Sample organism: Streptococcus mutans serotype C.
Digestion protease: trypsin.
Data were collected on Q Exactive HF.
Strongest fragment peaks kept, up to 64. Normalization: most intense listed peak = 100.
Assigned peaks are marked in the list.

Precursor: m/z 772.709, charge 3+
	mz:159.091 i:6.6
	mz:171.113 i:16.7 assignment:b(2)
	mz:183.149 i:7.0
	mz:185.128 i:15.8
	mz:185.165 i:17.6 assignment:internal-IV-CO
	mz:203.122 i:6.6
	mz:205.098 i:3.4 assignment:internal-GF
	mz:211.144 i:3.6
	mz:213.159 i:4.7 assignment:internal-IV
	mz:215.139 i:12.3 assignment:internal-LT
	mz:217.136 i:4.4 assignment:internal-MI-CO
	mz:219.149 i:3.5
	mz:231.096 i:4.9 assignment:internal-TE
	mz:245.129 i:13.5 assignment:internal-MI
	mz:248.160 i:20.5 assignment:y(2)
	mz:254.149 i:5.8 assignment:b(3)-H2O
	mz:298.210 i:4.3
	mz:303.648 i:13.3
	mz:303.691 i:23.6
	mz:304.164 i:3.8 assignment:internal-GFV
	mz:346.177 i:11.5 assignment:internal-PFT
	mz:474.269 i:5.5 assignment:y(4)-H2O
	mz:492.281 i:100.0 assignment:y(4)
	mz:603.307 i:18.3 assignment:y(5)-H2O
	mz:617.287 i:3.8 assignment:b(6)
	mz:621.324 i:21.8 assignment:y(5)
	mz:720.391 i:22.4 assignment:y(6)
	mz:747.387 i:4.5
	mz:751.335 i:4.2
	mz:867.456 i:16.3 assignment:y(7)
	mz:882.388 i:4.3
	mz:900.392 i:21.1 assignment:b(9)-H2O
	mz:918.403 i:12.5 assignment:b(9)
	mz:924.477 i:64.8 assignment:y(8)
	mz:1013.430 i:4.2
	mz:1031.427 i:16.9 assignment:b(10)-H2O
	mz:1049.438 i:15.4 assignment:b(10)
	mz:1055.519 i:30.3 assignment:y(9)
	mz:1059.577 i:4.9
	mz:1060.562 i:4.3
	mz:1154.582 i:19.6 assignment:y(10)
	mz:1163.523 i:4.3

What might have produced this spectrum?
GLTESEATEMIVMGFVEPFTK (confidence 0.99)

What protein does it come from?
Fe-S cluster assembly protein SufB (sufB, A0AAX1K1K6), residues 428 to 448.